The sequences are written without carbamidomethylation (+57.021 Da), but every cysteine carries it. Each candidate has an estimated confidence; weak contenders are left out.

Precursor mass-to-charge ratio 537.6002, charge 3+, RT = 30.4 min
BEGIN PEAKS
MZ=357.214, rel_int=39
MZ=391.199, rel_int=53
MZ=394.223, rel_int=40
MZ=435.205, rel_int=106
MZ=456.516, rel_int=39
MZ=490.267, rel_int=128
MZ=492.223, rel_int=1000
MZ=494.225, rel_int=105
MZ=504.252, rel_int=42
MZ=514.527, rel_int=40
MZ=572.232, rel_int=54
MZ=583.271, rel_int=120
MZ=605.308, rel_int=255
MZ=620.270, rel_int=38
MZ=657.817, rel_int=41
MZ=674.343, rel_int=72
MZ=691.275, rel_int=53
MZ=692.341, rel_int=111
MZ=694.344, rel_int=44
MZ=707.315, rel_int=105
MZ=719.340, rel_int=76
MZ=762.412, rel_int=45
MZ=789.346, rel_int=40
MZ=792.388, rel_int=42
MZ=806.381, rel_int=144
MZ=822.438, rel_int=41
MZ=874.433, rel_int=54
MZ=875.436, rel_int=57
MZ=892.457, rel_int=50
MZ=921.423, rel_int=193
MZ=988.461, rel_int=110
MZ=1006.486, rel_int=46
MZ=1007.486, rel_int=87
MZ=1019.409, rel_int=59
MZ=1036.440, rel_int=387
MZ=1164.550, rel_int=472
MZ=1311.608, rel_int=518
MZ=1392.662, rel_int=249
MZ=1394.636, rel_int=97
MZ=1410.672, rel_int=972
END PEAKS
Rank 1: SIVFKDDNSLGMER
How sure: high, 99%
Chemical formula: C68H111N19O24S | Theoretical neutral mass: 1609.7770 Da | Precursor error: +1.1 ppm | Explained intensity: 78% | Cleavages seen: 10 of 13 | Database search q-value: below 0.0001 | Protein's organism: Flavobacterium johnsoniae | Stretches of unproven order: S1-I2, M12-R14
Identified fragments: 435.205 (y3), 492.223 (y4), 605.308 (y5), 692.341 (y6), 806.381 (y7), 921.423 (y8), 1036.440 (y9), 1164.550 (y10), 1311.608 (y11), 1410.672 (y12), 1006.486 (b9), 789.346 (y7-NH3), 1019.409 (y9-NH3), 1392.662 (y12-H2O), 988.461 (b9-H2O), 391.199 (internal FKD), 490.267 (internal VFKD)

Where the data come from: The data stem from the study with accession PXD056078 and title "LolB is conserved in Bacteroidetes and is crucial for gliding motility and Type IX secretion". Sample organism: Flavobacterium johnsoniae. enzyme=trypsin. Mass spectrometer: timsTOF Pro.